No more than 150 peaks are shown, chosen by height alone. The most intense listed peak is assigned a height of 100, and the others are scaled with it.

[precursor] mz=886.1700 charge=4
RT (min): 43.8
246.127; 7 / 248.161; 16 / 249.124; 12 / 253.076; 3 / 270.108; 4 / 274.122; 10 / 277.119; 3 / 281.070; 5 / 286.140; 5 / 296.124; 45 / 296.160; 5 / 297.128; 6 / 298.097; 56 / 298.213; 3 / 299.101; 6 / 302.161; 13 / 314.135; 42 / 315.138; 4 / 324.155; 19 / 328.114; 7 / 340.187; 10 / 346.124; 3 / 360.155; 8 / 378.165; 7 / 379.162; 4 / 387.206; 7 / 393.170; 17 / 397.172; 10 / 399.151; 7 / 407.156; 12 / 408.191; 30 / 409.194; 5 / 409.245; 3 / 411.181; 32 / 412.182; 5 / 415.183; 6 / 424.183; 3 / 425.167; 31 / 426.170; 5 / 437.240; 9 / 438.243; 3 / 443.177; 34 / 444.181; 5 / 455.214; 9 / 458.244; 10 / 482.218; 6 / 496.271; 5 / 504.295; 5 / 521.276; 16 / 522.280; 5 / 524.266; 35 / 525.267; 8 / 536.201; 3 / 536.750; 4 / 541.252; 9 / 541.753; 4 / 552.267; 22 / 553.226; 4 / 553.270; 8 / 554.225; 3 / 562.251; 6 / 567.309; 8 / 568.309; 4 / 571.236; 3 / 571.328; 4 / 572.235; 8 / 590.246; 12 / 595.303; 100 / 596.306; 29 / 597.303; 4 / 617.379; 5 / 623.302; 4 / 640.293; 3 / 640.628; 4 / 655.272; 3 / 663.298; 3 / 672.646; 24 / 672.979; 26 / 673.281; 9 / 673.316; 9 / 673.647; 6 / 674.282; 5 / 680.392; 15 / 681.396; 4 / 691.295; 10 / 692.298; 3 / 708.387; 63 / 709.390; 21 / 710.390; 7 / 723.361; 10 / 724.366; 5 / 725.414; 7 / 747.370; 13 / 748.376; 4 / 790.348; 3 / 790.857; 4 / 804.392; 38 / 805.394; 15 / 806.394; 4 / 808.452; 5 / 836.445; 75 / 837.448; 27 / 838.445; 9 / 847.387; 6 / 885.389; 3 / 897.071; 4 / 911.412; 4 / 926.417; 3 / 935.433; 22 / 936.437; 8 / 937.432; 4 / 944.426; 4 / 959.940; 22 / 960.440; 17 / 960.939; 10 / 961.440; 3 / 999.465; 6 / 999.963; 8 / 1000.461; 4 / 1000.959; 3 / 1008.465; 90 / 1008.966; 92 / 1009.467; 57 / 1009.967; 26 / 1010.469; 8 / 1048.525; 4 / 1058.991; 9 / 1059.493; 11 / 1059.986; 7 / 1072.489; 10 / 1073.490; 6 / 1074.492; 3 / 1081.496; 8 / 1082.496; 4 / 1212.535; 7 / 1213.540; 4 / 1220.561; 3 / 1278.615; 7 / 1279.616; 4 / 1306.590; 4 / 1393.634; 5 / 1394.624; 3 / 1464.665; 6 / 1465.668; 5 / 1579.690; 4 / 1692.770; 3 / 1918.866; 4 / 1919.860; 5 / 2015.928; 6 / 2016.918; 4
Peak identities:
* 248.161 = y2
* 408.191 = y3
* 521.276 = y4
* 747.370 = y6
* 804.392 = y7
* 935.433 = y8
* 1072.489 = y9
* 536.750 = y9(2+)
* 1306.590 = y11
* 1393.634 = y12
* 1464.665 = y13
* 1579.690 = y14
* 790.348 = y14(2+)
* 1692.770 = y15
* 911.412 = y16(2+)
* 1918.866 = y17
* 959.940 = y17(2+)
* 640.293 = y17(3+)
* 2015.928 = y18
* 1008.465 = y18(2+)
* 672.646 = y18(3+)
* 1058.991 = y19(2+)
* 298.097 = b2
* 411.181 = b3
* 524.266 = b4
* 595.303 = b5
* 708.387 = b6
* 836.445 = b7
* 1048.525 = b9
* 1278.615 = b11
* 999.465 = y18-H2O(2+)
* 393.170 = b3-H2O
* 458.244 = b8-H2O(2+)
* 496.271 = a4
* 567.309 = a5
* 680.392 = a6
* 808.452 = a7
* 246.127 = int(C(+57.02)I-CO)
* 249.124 = int(FT)
* 274.122 = int(C(+57.02)I)
* 277.119 = int(EF)
* 296.124 = int(PDT-H2O)
* 296.160 = int(TPP)
* 298.213 = int(ILA)
* 314.135 = int(PDT)
* 324.155 = int(PPE)
* 328.114 = int(DTE-H2O)
* 340.187 = int(PEL)
* 346.124 = int(DTE)
* 360.155 = int(TEF-H2O)
* 378.165 = int(TEF)
* 387.206 = int(C(+57.02)IL)
* 437.240 = int(PPEL)
* 443.177 = int(PDTE)
* 455.214 = int(PELD)
* 552.267 = int(PPELD)
* 590.246 = int(PDTEF)
* 623.302 = int(PPELDA)
* 691.295 = int(PDTEFT)
* 297.128 = int(PDT-H2O) isotope
* 299.101 = b2 isotope
* 315.138 = int(PDT) isotope
* 409.194 = y3 isotope
* 412.182 = b3 isotope
* 438.243 = int(PPEL) isotope
* 444.181 = int(PDTE) isotope
* 522.280 = y4 isotope
* 525.267 = b4 isotope
* 553.270 = int(PPELD) isotope
* 568.309 = a5 isotope
* 596.306 = b5 isotope
* 640.628 = y17(3+) isotope
* 672.979 = y18(3+) isotope
* 673.316 = y18(3+) 2nd isotope
* 673.647 = y18(3+) 3rd isotope
* 681.396 = a6 isotope
* 692.298 = int(PDTEFT) isotope
* 709.390 = b6 isotope
* 710.390 = b6 2nd isotope
* 748.376 = y6 isotope
* 805.394 = y7 isotope
* 806.394 = y7 2nd isotope
* 837.448 = b7 isotope
* 838.445 = b7 2nd isotope
* 936.437 = y8 isotope
* 937.432 = y8 2nd isotope
* 960.440 = y17(2+) isotope
* 960.939 = y17(2+) 2nd isotope
* 961.440 = y17(2+) 3rd isotope
* 999.963 = y18-H2O(2+) isotope
* 1000.461 = y18-H2O(2+) 2nd isotope
* 1000.959 = y18-H2O(2+) 3rd isotope
* 1008.966 = y18(2+) isotope
* 1009.467 = y18(2+) 2nd isotope
* 1009.967 = y18(2+) 3rd isotope
* 1059.493 = y19(2+) isotope
* 1059.986 = y19(2+) 2nd isotope
* 1073.490 = y9 isotope
* 1074.492 = y9 2nd isotope
* 1279.616 = b11 isotope
* 1465.668 = y13 isotope
* 1919.860 = y17 isotope
* 2016.918 = y18 isotope
Rank 1: HC(+57.02)ILAIQPDTEFTPPELDASSFHMGPELC(+57.02)TK
Est. probability: 99%
Formula: C155H237N39O50S3
Precursor error: +4.1 ppm
Intensity explained: 85%
Bonds covered: 24 of 30
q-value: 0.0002
Residues whose order the peaks leave open: H1-C2, P8-D9, T10-E11, S21-F22, P26-E27, T30-K31

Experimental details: The peptides result from digestion with trypsin. The mass spectrometer used was Q Exactive, with HCD as the fragmentation method.